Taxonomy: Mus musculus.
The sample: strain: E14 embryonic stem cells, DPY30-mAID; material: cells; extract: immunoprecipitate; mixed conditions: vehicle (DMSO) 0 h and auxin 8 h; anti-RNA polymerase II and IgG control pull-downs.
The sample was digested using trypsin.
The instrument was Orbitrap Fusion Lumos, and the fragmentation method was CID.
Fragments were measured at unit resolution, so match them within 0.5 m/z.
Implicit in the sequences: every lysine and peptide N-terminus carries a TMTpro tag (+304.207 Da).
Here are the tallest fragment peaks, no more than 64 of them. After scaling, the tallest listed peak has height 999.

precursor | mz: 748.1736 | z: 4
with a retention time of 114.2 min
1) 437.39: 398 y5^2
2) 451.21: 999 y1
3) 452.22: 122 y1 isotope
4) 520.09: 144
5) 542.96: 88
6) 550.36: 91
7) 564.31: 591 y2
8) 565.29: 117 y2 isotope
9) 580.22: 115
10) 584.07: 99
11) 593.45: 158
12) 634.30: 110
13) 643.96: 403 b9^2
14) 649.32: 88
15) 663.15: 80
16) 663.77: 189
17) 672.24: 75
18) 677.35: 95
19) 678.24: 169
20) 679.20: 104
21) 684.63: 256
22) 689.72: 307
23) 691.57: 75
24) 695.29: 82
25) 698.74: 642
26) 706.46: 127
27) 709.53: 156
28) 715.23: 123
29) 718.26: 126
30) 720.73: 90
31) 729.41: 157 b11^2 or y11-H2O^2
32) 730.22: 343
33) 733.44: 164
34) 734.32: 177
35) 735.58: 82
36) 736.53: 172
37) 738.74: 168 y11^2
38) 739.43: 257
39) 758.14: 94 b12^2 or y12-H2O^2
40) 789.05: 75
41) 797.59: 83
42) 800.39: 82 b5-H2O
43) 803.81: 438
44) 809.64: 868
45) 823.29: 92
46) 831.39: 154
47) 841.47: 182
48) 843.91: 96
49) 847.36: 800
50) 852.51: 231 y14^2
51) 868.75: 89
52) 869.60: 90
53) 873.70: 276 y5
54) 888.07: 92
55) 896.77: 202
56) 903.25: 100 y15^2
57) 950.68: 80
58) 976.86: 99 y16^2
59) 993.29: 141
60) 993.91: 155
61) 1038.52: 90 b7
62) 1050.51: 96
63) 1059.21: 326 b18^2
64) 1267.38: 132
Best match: TLLEGGYFTGNGDSSTVLPLVLK 90%
Calculated mass: 2988.6669 Da; Precursor mass error: -0.5 ppm; Matched intensity: 33%; Species: Mus musculus; Measured neutral mass: 2988.665 Da